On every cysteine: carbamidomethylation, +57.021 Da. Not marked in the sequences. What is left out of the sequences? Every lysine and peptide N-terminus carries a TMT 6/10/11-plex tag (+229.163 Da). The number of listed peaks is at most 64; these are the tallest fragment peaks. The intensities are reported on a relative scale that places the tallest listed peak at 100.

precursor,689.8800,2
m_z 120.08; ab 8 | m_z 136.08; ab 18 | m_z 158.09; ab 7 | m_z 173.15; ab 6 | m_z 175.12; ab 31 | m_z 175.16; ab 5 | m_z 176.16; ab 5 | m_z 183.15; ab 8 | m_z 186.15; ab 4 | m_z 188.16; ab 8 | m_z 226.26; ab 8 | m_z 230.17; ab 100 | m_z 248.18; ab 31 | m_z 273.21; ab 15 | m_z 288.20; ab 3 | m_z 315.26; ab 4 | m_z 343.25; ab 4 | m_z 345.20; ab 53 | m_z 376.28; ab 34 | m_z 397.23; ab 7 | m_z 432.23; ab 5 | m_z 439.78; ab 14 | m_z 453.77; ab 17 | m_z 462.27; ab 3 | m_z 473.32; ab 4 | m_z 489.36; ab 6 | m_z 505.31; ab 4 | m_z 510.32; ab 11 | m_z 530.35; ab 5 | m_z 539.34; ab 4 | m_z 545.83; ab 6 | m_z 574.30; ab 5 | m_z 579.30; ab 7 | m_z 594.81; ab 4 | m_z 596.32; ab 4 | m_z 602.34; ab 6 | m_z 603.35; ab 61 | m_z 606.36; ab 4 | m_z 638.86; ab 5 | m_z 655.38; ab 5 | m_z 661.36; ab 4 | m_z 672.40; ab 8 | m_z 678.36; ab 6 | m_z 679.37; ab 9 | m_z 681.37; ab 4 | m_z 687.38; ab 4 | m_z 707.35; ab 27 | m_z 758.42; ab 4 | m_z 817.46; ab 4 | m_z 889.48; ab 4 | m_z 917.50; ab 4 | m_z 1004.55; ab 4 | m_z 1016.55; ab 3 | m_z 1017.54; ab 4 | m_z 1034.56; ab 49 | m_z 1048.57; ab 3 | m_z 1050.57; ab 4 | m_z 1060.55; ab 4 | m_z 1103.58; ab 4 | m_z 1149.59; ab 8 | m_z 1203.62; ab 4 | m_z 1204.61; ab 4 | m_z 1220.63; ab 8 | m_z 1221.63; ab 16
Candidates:
1. N(deam)SFQPISSLR (very high)
Molecular formula: C58[13C]4H100N15[15N]O19 | Intensity explained: 43% | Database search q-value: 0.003 | Order not shown by the fragments: P5-I6
Identified fragments: y1 = 175.12, y2 = 288.20, y4 = 462.27, y6 = 672.40, y9 = 1034.56, b1 = 345.20, b2 = 432.23, b3 = 579.30, b4 = 707.35, y1-NH3 = 158.09, y6-NH3 = 655.38, y9-H2O = 1016.55, y9-NH3 = 1017.54, F immonium = 120.08, intact tag = 230.17

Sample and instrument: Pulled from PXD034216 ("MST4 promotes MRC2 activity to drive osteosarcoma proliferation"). Species of origin: Homo sapiens. Sample details: strain: SaOS-2; material: osteosarcoma cells; tmt mix: MST4 overexpression and empty vector control, three replicates each. Proteins were cut into peptides with trypsin. Tandem mass spectra were obtained on Orbitrap Fusion by means of HCD fragmentation.